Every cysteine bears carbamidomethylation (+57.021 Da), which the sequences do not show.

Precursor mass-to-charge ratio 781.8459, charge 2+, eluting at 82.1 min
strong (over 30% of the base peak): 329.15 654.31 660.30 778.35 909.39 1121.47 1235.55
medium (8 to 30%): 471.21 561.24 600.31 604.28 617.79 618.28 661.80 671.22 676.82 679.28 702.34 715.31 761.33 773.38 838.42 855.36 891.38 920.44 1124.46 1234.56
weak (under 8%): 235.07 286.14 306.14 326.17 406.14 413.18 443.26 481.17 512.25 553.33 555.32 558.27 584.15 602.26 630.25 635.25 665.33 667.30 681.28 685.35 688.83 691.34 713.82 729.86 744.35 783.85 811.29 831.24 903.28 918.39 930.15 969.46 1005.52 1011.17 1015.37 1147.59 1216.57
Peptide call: EHPWEVMPDLYF
Estimated probability: 0.70
Ions assigned: 329.15 y2 +YF, 654.31 y5 +PDL, 679.28 b5, 778.35 b6 +V, 909.39 b7 +M, 1121.47 b9 +PD, 561.24 b9++, 1234.56 b10 +L, 617.79 b10++, 891.38 b7-H2O, 1216.57 b10-H2O, 326.17 internal PDL, 413.18 internal PWE, 1235.55 b10 isotope

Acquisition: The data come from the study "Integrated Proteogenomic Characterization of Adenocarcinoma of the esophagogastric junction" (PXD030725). In terms of species, the sample is from Homo sapiens. Sample conditions: material: esophagogastric junction tissue. The sample was digested using trypsin. MS instrument: autoflex.